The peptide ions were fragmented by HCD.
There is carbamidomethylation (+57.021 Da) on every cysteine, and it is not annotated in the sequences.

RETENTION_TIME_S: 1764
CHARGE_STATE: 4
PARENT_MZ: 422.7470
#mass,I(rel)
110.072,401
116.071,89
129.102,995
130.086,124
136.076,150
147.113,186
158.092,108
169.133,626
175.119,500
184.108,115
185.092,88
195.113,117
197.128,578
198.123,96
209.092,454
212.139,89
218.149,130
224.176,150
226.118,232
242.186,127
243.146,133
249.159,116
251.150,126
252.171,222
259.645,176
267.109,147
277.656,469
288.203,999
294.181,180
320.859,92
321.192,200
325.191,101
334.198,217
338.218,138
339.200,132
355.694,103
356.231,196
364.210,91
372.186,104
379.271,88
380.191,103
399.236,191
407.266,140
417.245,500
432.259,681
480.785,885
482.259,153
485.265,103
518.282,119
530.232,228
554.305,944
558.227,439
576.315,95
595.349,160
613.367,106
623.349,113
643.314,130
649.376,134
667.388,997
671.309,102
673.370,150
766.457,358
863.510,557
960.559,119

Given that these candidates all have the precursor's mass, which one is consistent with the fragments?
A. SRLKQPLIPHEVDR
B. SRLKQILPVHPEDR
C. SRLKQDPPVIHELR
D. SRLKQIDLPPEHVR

Best fit: C

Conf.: firm
Peaks accounted for: {"y1": 175.119, "y2": 288.203, "y3": 417.245, "y4": 554.305, "y4^2": 277.656, "y5": 667.388, "y5^2": 334.198, "y6": 766.457, "y7": 863.510, "y7^2": 432.259, "y8": 960.559, "y8^2": 480.785, "y8^3": 320.859, "y1-17": 158.092, "y3-18": 399.236, "y5-18": 649.376, "y5-18^2": 325.191, "PV-28 internal": 169.133, "PP internal": 195.113, "PV internal": 197.128, "LK internal": 242.186, "IH internal": 251.150, "HE internal": 267.109, "PPV internal": 294.181, "KQD internal": 372.186, "IHE internal": 380.191, "PPVI internal": 407.266, "PVIHE internal": 576.315, "PPVIHE internal": 673.370, "Imm-H": 110.072}